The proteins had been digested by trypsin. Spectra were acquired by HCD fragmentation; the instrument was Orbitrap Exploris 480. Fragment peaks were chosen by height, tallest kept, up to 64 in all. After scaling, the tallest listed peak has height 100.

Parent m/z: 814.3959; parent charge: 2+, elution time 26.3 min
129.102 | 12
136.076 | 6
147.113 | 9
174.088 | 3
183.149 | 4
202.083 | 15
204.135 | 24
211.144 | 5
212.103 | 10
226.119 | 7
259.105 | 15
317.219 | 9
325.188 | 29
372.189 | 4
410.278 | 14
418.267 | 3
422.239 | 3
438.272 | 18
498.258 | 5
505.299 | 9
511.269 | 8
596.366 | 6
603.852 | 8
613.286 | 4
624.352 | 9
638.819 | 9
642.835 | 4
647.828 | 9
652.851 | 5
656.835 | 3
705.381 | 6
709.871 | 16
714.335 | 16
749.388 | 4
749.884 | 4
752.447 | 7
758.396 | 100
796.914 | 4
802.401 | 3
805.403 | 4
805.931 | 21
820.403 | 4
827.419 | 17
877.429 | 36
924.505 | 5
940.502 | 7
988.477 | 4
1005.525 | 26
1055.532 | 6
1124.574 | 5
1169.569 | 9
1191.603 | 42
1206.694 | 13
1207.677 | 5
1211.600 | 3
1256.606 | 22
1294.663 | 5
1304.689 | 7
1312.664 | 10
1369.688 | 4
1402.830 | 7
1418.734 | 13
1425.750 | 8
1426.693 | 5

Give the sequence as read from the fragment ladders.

The precursor sits at m/z 814.3959 with charge 2+, so the neutral mass is 1626.777 Da.

The y ions, taken from the C-terminus, build up from water plus a proton (19.018):
y1 147.113: +128.095 = K
y 498.258: +351.145 = a stretch that the mass alone does not identify
y 613.286: +115.028 = D
y 714.335: +101.049 = T
y 827.419: +113.084 = L/I
y 940.502: +113.083 = L/I
y 1055.532: +115.030 = D
y 1169.569: +114.037 = N
y 1256.606: +87.037 = S
y 1369.688: +113.082 = L/I
Interval from the last y ion to the full peptide (MH+): 258.10 = tentatively E + E

Start at 1.007 (a proton) and follow the b series from the N-terminus:
b2 202.083: +201.076 = tentatively N + S, order unknown
b3 259.105: +57.022 = G
b4 372.189: +113.084 = L/I

Partial sequence: {201.076}GLSNDLLTD{351.145}K. Any L could be I.

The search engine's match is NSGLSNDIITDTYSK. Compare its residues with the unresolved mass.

The gap of 201.076 is NS, calculated 201.075.
The gap of 351.145 is TYS, calculated 351.143.
The whole peptide comes to 1626.774 Da, against 1626.777 measured.

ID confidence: firm
Peak labels: y11+ at 1256.606, y7+ at 827.419, y6+ at 714.335, b2+ at 202.083, b3+ at 259.105, y1-H2O+ at 129.102, y10+ at 1169.569, y1+ at 147.113, y8+ at 940.502, y9+ at 1055.532, imm(Y) at 136.076, y4+ at 498.258, y12+ at 1369.688, y5+ at 613.286, b4+ at 372.189, a2+ at 174.088
Likely also present: IPNIWKGDAESTIGK, charge 2, m/z 814.94; its peaks: y2+ at 204.135, b2+ at 211.144, y3+ at 317.219, b3+ at 325.188, y4+ at 418.267, b4+ at 438.272, y5+ at 505.299, b5+ at 624.352, y7+ at 705.381, b6+ at 752.447, y8+ at 820.403, y9+ at 877.429, y10+ at 1005.525, b10+ at 1124.574, y11+ at 1191.603, y12+ at 1304.689, b12+ at 1312.664, y13+ at 1418.734, b13+ at 1425.750